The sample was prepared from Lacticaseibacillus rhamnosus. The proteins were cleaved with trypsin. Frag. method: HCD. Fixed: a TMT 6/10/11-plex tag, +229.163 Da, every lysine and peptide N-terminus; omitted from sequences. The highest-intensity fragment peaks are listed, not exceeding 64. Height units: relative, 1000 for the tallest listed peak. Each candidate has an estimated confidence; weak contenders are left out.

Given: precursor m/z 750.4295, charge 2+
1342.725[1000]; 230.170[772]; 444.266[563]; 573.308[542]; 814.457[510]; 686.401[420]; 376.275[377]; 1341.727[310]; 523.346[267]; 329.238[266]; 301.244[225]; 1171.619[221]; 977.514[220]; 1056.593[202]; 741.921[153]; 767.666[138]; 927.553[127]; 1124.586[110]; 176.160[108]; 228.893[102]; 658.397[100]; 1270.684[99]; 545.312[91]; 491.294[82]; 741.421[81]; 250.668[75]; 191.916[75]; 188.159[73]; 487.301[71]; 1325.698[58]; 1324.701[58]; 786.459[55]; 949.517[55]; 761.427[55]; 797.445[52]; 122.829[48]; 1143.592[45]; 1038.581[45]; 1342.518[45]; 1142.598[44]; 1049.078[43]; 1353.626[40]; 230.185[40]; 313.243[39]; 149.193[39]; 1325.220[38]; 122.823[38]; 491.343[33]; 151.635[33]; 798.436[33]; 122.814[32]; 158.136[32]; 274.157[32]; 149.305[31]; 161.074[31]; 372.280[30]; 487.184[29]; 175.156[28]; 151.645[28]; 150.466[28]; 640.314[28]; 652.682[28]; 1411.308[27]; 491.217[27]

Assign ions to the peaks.
230.170 tag ion
301.244 a1
329.238 b1
376.275 y1
444.266 b2
523.346 y2
545.312 a3
573.308 b3
741.421 parent-18^2
741.921 parent-17^2
786.459 a5
797.445 y4-17
814.457 b5
927.553 y5
949.517 a6
977.514 b6
1038.581 y6-18
1056.593 y6
1124.586 b7
1171.619 y7

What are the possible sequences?
VDEIQYFK
ID confidence: 0.99

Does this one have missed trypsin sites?
No.